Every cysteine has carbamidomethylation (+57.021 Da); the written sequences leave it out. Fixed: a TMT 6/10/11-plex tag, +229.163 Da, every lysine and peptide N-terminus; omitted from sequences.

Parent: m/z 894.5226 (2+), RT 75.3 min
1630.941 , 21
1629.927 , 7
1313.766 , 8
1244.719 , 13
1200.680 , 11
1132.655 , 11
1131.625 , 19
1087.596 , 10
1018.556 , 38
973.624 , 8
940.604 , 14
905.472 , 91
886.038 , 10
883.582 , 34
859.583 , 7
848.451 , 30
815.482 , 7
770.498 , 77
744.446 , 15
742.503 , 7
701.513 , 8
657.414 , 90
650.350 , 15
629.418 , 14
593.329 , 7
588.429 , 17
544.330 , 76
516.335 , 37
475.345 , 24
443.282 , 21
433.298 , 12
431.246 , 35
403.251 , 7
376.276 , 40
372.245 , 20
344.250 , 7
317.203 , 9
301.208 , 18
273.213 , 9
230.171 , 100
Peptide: SNILLIGPTGCGK (firm)
Monoisotopic mass: 1787.0381 Da
Explained intensity: 74%
Cleavages seen: 11 of 12
Neutral mass: 1787.031 Da
Order not fixed by the main ion series: P8-T9
Ions assigned:
230.171 → whole tag
905.472 → y7+
657.414 → b4+
770.498 → b5+
544.330 → b3+
376.276 → y1+
1018.556 → y8+
516.335 → a3+
431.246 → b2+
883.582 → b6+
848.451 → y6+
650.350 → y4+
940.604 → b7+
629.418 → a4+
1244.719 → y10+
433.298 → y2+
317.203 → b1+
403.251 → a2+
593.329 → y3+
742.503 → a5+
Likely interfering peptide: AAATISANSALIVK, charge 2, m/z 894.55; its peaks: b2+ 372.245, b3+ 443.282, y2+ 475.345, y3+ 588.429, y4+ 701.513, b6+ 744.446, b7+ 815.482, y6+ 859.583, y7+ 973.624, b10+ 1087.596, b11+ 1200.680, b12+ 1313.766

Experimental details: Source species: Synechococcus elongatus PCC 7942 = FACHB-805. Pellet and supernatant proteins chloroform-methanol extracted, trypsin digested, TMT labelled and fractionated; nano C18 Reprosil column, 180 min ACN gradient, Orbitrap Fusion Lumos DDA top20 HCD. Sample conditions: strain: PCC 7942; time: dusk; extract: soluble supernatant fraction. Protease used: trypsin. Instrument: Orbitrap Fusion Lumos (fragmentation by HCD).